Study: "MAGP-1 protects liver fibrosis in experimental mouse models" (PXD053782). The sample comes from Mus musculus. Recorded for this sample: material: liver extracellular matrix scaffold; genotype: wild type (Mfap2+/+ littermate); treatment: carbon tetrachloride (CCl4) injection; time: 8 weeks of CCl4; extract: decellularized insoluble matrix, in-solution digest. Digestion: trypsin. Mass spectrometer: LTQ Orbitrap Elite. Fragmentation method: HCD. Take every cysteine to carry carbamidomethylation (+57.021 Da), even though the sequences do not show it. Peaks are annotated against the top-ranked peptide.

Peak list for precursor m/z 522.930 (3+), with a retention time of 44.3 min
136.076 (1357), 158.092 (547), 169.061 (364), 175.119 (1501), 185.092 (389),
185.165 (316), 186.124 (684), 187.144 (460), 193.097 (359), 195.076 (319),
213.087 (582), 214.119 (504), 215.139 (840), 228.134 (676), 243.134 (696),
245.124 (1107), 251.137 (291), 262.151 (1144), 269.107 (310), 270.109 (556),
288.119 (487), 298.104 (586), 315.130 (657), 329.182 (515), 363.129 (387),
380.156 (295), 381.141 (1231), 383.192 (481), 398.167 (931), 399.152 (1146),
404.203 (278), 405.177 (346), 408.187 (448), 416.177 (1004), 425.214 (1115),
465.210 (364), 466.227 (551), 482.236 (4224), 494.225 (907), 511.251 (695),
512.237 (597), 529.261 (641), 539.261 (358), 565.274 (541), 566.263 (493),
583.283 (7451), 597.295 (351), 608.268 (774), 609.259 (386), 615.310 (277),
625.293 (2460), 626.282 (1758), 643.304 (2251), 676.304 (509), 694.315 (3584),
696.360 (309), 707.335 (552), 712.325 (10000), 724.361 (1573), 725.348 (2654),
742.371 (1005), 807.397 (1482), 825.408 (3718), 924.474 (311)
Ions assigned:
712.325	y6
583.283	y5
482.236	y4
825.408	y7
694.315	y6-H2O
725.348	b7-NH3
625.293	b6-H2O
643.304	b6
626.282	b6-NH3
724.361	b7-H2O
175.119	y1
807.397	y7-H2O
136.076	Imm-Y
399.152	b4-NH3
262.151	y2
425.214	y3
245.124	y2-NH3
742.371	b7
416.177	b4
398.167	b4-H2O
215.139	TL internal
243.134	LE internal
511.251	b5-H2O
186.124	NV-CO internal
228.134	LN internal
315.130	b3
529.261	b5
512.237	b5-NH3
298.104	b3-NH3
270.109	GET-H2O internal
158.092	a2
565.274	y5-H2O
329.182	TLN internal
214.119	NV internal
288.119	GET internal
187.144	TL-CO internal
408.187	y3-NH3
465.210	y4-NH3
169.061	b2-NH3
924.474	y8
404.203	y7-H2O++
615.310	a6
Candidates, best first:
#1 QGETLNVLETGYSR, confident, 99%
Modifications: none
Molecular formula: C66H107N19O25
Theoretical neutral mass: 1565.7686 Da
Bonds covered: 11 of 13
Stretches of unproven order: Q1-E3